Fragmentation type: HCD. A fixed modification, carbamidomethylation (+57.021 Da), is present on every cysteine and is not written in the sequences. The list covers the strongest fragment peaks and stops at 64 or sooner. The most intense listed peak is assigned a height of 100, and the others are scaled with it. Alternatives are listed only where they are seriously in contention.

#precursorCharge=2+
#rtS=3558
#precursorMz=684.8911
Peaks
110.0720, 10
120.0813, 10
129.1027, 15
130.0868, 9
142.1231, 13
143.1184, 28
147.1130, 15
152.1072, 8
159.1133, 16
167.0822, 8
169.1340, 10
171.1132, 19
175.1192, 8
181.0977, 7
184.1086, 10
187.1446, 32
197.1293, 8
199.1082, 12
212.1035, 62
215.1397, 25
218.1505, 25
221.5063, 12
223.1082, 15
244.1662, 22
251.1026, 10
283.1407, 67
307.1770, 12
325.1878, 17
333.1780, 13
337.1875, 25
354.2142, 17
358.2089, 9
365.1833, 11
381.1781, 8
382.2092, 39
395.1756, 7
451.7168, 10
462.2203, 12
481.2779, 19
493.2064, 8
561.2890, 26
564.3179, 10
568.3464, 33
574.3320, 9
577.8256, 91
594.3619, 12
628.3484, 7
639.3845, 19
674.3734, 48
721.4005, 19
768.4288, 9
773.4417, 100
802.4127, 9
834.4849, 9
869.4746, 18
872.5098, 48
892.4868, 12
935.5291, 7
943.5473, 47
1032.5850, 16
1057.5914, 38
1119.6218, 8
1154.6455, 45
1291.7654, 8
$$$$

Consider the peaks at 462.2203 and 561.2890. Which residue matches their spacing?
A gap of 99.0687 fits valine (V), residue mass 99.0684.

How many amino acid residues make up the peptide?
A total of 13 residues.

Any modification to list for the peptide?
Nope.

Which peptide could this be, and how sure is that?
LTPNAVVIVEDAK, probability 99%

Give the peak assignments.
y_1 (147.1130), y_2 (218.1505), y_3 (333.1780), y_4 (462.2203), y_5 (561.2890), y_6 (674.3734), y_7 (773.4417), y_8 (872.5098), y_9 (943.5473), y_10 (1057.5914), y_11 (1154.6455), y_11++ (577.8256), y_12++ (628.3484), b_2 (215.1397), y_1-H2O (129.1027), y_1-NH3 (130.0868), b_2-H2O (197.1293), a_2 (187.1446), AV-CO internal (143.1184), AV internal (171.1132), TP-H2O internal (181.0977), PN-CO internal (184.1086), TP internal (199.1082), PN internal (212.1035), PNA internal (283.1407), PNAV internal (382.2092), PNAVV internal (481.2779), PNAVVI internal (594.3619)

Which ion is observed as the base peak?
At m/z 773.4417: y_7, corresponding to the last 7 residues (VIVEDAK), charge 1+.

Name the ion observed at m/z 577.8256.
The signal at m/z 577.8256 corresponds to y_11++, namely the last 11 residues (PNAVVIVEDAK), charge 2+.

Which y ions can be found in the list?
y1, y2, y3, y4, y5, y6, y7, y8, y9, y10, y11 and y12.

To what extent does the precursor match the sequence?
The theoretical value, m/z 684.8903, yields a relative error of +1.2 ppm.